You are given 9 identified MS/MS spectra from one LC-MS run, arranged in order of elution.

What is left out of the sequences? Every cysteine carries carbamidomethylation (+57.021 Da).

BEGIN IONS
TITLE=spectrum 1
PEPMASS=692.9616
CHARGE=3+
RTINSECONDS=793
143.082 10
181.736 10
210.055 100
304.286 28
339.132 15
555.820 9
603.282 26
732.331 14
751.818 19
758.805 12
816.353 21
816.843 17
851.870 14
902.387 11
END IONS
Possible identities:
* EGSTAEERSPGEDEGGNAER	very likely
Molecular formula: C79H125N27O39
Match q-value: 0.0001
Protein: Regulator of chromosome condensation (RCC1) repeat-containing protein (TGGT1_313860, S7UU35)
Order not shown by the fragments: E1-S3, E7-D13, G15-R20
Peak annotations: 603.282 = y6; 732.331 = y7 +E; 751.818 = y14^2; 816.353 = y15^2 +E; 851.870 = y16^2 +A; 902.387 = y17^2 +T

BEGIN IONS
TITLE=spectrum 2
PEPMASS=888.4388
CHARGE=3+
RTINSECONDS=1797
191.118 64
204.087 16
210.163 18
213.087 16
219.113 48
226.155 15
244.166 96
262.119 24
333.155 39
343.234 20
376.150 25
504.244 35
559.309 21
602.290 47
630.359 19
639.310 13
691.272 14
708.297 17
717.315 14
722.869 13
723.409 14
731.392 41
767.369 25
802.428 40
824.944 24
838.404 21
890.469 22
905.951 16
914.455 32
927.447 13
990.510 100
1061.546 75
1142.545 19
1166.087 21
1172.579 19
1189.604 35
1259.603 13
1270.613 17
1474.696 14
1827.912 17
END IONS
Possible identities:
* AFNPDYKPPASASQQATSATASEVPK	near certain
Molecular formula: C116H179N31O41
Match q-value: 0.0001
Protein: Nuclear migration protein nudC (TGGT1_233680, S7WC45)
Order not shown by the fragments: A1-F2, P4-Y6, P8-A12, S13-Q14, T17-S18, T20-A21, S22-E23, P25-K26
Peak annotations: 244.166 = y2 +PK; 343.234 = y3 +V; 559.309 = y5 +SE; 731.392 = y7 +TA; 802.428 = y8 +A; 990.510 = y10 +TS; 1061.546 = y11 +A; 1189.604 = y12 +Q; 1827.912 = y19; 914.455 = y19^2; 1166.087 = y23^2; 219.113 = b2 +AF; 333.155 = b3 +N; 708.297 = b6 +PDY; 1259.603 = b12; 1474.696 = b14 +SQ; 226.155 = y2-H2O; 1172.579 = y12-NH3; 905.951 = y19-NH3^2; 691.272 = b6-NH3; 191.118 = a2; 213.087 = PD internal; 262.119 = FN internal; 376.150 = PDY internal; 504.244 = PDYK internal

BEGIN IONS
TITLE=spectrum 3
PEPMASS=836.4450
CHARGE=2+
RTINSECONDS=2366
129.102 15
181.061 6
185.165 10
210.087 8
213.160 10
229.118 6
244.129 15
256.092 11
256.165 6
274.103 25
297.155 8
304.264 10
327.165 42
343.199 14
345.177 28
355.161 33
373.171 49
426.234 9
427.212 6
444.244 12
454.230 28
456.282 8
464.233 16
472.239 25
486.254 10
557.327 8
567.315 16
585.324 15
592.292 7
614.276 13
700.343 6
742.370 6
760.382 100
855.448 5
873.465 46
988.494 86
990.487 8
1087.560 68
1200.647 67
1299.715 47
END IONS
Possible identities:
* ESGVVLVDLPAQTTDK	near certain
Molecular formula: C72H122N18O27
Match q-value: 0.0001
Protein: subtilisin (TGGT1_204050, S7UVC6)
Order not shown by the fragments: E1-G3, P10-A11, T13-K16
Peak annotations: 464.233 = y4; 592.292 = y5 +Q; 760.382 = y7 +PA; 873.465 = y8 +L; 988.494 = y9 +D; 1087.560 = y10 +V; 1200.647 = y11 +L; 1299.715 = y12 +V; 274.103 = b3 +ESG; 373.171 = b4 +V; 472.239 = b5 +V; 585.324 = b6 +L; 129.102 = y1-H2O; 244.129 = y2-H2O; 345.177 = y3-H2O; 742.370 = y7-H2O; 855.448 = y8-H2O; 256.092 = b3-H2O; 355.161 = b4-H2O; 454.230 = b5-H2O; 567.315 = b6-H2O; 444.244 = a5; 557.327 = a6; 185.165 = VL-CO internal; 213.160 = VL internal; 229.118 = DL internal; 256.165 = GVV internal; 297.155 = PAQ internal; 343.199 = SGVV internal; 614.276 = PAQTTD internal

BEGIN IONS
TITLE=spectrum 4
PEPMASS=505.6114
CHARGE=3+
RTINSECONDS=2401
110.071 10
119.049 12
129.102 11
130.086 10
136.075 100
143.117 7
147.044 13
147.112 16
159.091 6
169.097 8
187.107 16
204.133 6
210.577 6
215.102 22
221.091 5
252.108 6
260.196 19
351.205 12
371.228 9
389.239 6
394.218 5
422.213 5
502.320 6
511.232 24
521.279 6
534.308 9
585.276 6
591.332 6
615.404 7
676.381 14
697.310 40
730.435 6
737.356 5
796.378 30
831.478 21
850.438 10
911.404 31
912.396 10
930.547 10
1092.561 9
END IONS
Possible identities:
* YGINHVTDLIEIK	near certain
Molecular formula: C69H111N17O21
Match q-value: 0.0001
Protein: 60S ribosomal protein L7a (TGGT1_261570, A0A125YW74)
Order not shown by the fragments: none
Peak annotations: 147.112 = y1 +K; 260.196 = y2 +I; 389.239 = y3 +E; 502.320 = y4 +I; 615.404 = y5 +L; 730.435 = y6 +D; 831.478 = y7 +T; 930.547 = y8 +V; 534.308 = y9^2 +H; 591.332 = y10^2 +N; 676.381 = y12^2 +GI; 221.091 = b2 +YG; 585.276 = b5 +INH; 129.102 = y1-H2O; 130.086 = y1-NH3; 371.228 = y3-H2O; 252.108 = NH internal; 422.213 = GINH internal; 110.071 = Imm-H; 136.075 = Imm-Y

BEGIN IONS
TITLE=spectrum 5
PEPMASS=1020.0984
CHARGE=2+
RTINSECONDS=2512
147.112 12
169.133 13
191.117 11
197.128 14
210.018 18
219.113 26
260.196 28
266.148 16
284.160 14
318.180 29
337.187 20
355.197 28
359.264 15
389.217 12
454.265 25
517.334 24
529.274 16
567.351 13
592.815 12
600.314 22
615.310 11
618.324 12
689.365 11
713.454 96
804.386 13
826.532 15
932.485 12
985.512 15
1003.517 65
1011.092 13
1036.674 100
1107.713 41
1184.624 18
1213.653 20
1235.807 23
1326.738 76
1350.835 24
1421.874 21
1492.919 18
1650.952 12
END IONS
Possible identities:
* AFVAGTAADKAPIIPVSAVLK	near certain
Molecular formula: C95H159N23O26
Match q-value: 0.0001
Protein: protein-synthesizing GTPase (TGGT1_235970, A0A125YRD1)
Order not shown by the fragments: A1-F2, G5-T6, P12-I13, P15-V16, S17-A18
Peak annotations: 147.112 = y1 +K; 260.196 = y2 +L; 359.264 = y3 +V; 517.334 = y5 +SA; 713.454 = y7 +PV; 826.532 = y8 +I; 1036.674 = y10 +PI; 1107.713 = y11 +A; 1235.807 = y12 +K; 1350.835 = y13 +D; 1421.874 = y14 +A; 1492.919 = y15 +A; 219.113 = b2 +AF; 318.180 = b3 +V; 389.217 = b4 +A; 618.324 = b7 +GTA; 689.365 = b8 +A; 804.386 = b9 +D; 932.485 = b10 +K; 1003.517 = b11 +A; 1213.653 = b13 +PI; 1326.738 = b14 +I; 529.274 = b6-H2O; 600.314 = b7-H2O; 985.512 = b11-H2O; 191.117 = a2; 1011.092 = precursor-H2O^2; 169.133 = PV-CO internal; 197.128 = PV internal; 266.148 = PVS-H2O internal; 284.160 = PVS internal; 355.197 = PVSA internal; 454.265 = PVSAV internal; 567.351 = PVSAVL internal

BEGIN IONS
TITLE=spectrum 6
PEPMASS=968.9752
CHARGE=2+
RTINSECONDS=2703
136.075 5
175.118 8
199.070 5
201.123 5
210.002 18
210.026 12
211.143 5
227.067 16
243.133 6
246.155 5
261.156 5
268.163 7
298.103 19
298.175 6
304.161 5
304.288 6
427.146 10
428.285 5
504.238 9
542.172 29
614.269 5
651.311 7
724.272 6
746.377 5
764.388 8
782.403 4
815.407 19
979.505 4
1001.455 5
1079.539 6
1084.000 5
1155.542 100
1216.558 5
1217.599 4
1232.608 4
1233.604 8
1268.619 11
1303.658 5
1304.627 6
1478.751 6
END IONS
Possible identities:
* GDGATGPLLPGWPVDAEER	very likely
Molecular formula: C85H129N23O29
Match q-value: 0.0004
Protein: KH domain protein (TGGT1_320080, S7UK98)
Order not shown by the fragments: G1-G6, P7-L8, P10-G11, W12-D15, A16-E17
Peak annotations: 175.118 = y1 +R; 304.161 = y2 +E; 504.238 = y4 +AE; 1001.455 = y8; 1155.542 = y10 +PG; 1268.619 = y11 +L; 1478.751 = y13 +PL; 782.403 = b9; 651.311 = b8-H2O; 764.388 = b9-H2O; 268.163 = GPL internal

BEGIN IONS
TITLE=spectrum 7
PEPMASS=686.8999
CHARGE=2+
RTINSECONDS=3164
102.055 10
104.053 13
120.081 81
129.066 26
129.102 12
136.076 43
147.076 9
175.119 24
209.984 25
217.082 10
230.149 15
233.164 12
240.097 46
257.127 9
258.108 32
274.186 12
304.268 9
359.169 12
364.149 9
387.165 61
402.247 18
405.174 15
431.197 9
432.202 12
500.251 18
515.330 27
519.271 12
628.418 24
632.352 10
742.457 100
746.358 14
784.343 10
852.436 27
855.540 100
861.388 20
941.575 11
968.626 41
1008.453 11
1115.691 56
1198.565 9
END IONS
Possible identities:
* EQFLLNLLQVR	near certain
Molecular formula: C63H105N17O17
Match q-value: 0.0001
Protein: Leucine rich repeat-containing protein (TGGT1_222660, S7VZP2)
Order not shown by the fragments: E1-Q2
Peak annotations: 175.119 = y1 +R; 274.186 = y2 +V; 402.247 = y3 +Q; 515.330 = y4 +L; 628.418 = y5 +L; 742.457 = y6 +N; 855.540 = y7 +L; 968.626 = y8 +L; 1115.691 = y9 +F; 258.108 = b2 +EQ; 405.174 = b3 +F; 240.097 = b2-H2O; 387.165 = b3-H2O; 500.251 = b4-H2O; 102.055 = a1; 120.081 = Imm-F
Further peaks fit a co-eluting peptide: VAMIGSGMIGGTMGYLCALR (3+), giving 519.271 = y4; 632.352 = y5; 852.436 = y7; 1198.565 = y11

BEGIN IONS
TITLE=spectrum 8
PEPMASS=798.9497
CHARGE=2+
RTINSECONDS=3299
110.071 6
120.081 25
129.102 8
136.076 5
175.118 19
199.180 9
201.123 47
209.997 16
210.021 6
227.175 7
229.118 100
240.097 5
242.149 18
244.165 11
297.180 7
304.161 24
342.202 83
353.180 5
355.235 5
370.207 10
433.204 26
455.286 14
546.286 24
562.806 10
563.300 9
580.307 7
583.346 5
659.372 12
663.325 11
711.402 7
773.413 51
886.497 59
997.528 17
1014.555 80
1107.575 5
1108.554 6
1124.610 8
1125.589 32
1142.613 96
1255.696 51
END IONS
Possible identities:
* DLLLQQLNLLEER	near certain
Molecular formula: C70H121N19O23
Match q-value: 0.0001
Protein: methionine--tRNA ligase (TGGT1_289300, S7VYI1)
Order not shown by the fragments: D1-L2
Peak annotations: 175.118 = y1 +R; 304.161 = y2 +E; 433.204 = y3 +E; 546.286 = y4 +L; 659.372 = y5 +L; 773.413 = y6 +N; 886.497 = y7 +L; 1014.555 = y8 +Q; 1142.613 = y9 +Q; 1255.696 = y10 +L; 229.118 = b2 +DL; 342.202 = b3 +L; 455.286 = b4 +L; 583.346 = b5 +Q; 711.402 = b6 +Q; 997.528 = y8-NH3; 1124.610 = y9-H2O; 1125.589 = y9-NH3; 562.806 = y9-H2O^2; 563.300 = y9-NH3^2; 201.123 = a2; 199.180 = LL-CO internal; 227.175 = LL internal; 242.149 = LQ internal; 355.235 = LLQ internal; 370.207 = LQQ internal

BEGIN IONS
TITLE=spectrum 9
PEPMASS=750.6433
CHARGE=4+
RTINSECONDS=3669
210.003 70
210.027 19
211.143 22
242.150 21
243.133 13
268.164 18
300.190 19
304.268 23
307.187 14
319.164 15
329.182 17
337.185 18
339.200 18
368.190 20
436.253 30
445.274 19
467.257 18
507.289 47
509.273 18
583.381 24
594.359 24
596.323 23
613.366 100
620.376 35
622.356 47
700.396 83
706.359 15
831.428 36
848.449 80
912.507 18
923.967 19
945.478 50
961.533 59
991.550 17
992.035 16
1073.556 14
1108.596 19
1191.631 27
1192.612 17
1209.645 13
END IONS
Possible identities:
* LPSGGPLPELFTFSQLELQNMSPAAQVK	very likely
Molecular formula: C136H215N33O41S
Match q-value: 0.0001
Protein: Putative cell-cycle-associated protein kinase GSK (TGGT1_265330, A0A125YY75)
Order not shown by the fragments: L1-P2, S3-P6, P8-E9, F13-Q19, P23-A24, A25-K28
Peak annotations: 445.274 = y4; 613.366 = y6 +PA; 307.187 = y6^2; 700.396 = y7 +S; 831.428 = y8 +M; 945.478 = y9 +N; 211.143 = b2 +LP; 509.273 = b6; 622.356 = b7 +L; 848.449 = b9 +PE; 961.533 = b10 +L; 1108.596 = b11 +F; 1209.645 = b12 +T; 706.359 = y13-NH3^2; 337.185 = b4-H2O; 1191.631 = b12-H2O; 594.359 = a7; 242.150 = QL internal; 243.133 = EL internal; 268.164 = GPL internal; 329.182 = SQL internal; 368.190 = PAAQ internal; 467.257 = PAAQV internal

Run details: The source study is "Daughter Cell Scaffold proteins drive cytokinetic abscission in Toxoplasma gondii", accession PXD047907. The sample derives from Toxoplasma gondii GT1. The sample: material: tachyzoites. The protease here was trypsin. The data come from Q Exactive.